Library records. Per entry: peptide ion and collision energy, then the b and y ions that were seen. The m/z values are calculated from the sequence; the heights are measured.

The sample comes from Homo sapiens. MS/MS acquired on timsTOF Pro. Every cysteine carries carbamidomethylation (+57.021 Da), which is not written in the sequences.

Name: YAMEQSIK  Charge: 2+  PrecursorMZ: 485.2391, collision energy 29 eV
260.197;0.52 y2,
347.229;0.59 y3,
475.287;0.83 y4,
604.330;0.67 y5,
735.371;1.00 y6,
806.408;0.90 y7

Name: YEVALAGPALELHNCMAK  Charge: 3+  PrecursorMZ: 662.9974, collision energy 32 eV
349.190;0.24 y3,
463.219;0.81 b4,
623.264;1.00 y5,
642.315;0.77 y11^2,
647.340;0.74 b6,
706.345;0.91 y13^2,
760.323;0.49 y6,
798.405;0.60 y15^2,
801.414;0.81 b8,
1002.450;0.67 y8,
1115.534;0.63 y9,
1340.645;0.38 y12

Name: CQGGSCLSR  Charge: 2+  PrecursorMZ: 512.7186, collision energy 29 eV
262.151;0.69 y2,
375.235;0.31 y3,
535.266;0.39 y4,
622.298;0.29 y5,
679.319;0.59 y6,
736.341;1.00 y7,
864.399;0.24 y8